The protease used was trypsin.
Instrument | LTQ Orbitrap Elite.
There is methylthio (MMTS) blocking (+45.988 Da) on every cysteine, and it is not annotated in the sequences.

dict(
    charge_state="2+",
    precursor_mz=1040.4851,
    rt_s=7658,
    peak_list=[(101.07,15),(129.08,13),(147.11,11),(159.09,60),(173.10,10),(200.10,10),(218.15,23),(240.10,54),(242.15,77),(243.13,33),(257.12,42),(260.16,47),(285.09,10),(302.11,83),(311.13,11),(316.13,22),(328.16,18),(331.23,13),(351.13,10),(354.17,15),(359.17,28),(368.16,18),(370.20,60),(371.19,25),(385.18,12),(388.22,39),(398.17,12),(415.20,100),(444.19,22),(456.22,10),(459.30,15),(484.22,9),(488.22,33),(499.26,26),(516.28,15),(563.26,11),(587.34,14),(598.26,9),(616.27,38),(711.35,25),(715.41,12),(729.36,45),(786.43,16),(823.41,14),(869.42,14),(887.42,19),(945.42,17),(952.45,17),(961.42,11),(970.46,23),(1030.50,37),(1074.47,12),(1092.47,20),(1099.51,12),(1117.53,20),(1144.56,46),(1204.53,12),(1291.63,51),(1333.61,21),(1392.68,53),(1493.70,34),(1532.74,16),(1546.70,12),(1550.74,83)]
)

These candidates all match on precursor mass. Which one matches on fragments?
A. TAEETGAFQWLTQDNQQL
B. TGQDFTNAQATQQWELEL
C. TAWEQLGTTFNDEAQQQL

Pick C, TAWEQLGTTFNDEAQQQL. How many b and y ions match? 3 for A, 1 for B and 10 for C.

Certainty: 99%
Assignments:
- 159.09: W immonium
- 260.16: y2
- 729.36: b6
- 388.22: y3
- 616.27: b5
- 243.13: y2-NH3
- 488.22: b4
- 359.17: b3
- 499.26: y4-NH3
- 711.35: b6-H2O
- 970.46: b9-H2O
- 444.19: int(WEQ)
- 1333.61: y12-H2O
- 1117.53: b10-H2O
- 887.42: b8
- 328.16: int(AQQ)
- 945.42: y8
- 516.28: y4
- 101.07: Q immonium
- 869.42: b8-H2O
- 385.18: int(QQQ)
- 456.22: int(AQQQ)
- 173.10: b2
- 598.26: b5-H2O